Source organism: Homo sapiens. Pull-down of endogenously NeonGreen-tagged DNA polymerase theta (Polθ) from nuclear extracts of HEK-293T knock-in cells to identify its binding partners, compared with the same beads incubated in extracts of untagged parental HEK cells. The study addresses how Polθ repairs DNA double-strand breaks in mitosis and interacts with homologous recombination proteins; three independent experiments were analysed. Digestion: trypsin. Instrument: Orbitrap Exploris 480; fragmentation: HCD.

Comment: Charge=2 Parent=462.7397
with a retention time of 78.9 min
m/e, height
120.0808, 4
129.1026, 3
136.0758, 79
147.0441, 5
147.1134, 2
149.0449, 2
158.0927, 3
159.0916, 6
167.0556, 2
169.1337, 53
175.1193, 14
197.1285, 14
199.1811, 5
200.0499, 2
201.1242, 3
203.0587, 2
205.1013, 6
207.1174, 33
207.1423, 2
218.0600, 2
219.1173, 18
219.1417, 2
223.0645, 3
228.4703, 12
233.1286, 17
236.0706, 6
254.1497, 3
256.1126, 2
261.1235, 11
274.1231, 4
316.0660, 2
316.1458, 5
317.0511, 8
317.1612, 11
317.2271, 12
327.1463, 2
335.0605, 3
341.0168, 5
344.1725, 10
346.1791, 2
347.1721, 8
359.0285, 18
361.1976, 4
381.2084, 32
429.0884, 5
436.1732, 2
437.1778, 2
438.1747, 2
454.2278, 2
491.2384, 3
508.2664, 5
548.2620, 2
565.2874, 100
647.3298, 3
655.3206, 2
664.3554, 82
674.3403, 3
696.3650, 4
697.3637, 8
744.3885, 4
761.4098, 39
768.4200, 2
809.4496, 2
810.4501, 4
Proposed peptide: YPVGFWR (confidence 99%)
Modifications: none | Formula: C47H61N11O9 | Calculated mass: 923.4654 Da | Bond coverage: 6 of 6 | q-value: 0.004 | Protein match: Endonuclease III-like protein 1 (NTHL1, P78549) | Organism: Homo sapiens | Peptide ends: one end was not made by the enzyme
Fragment annotation: 120.0808 (imm F); 136.0758 (imm Y); 158.0927 (y1-NH3); 159.0916 (imm W); 169.1337 (int. PV-CO); 175.1193 (y1); 197.1285 (int. PV); 233.1286 (a2); 254.1497 (int. PVG); 261.1235 (b2); 344.1725 (y2-NH3); 361.1976 (y2); 381.2084 (y6 2+); 454.2278 (p-NH3 2+); 491.2384 (y3-NH3); 508.2664 (y3); 548.2620 (y4-NH3); 565.2874 (y4); 647.3298 (y5-NH3); 664.3554 (y5); 744.3885 (y6-NH3); 761.4098 (y6)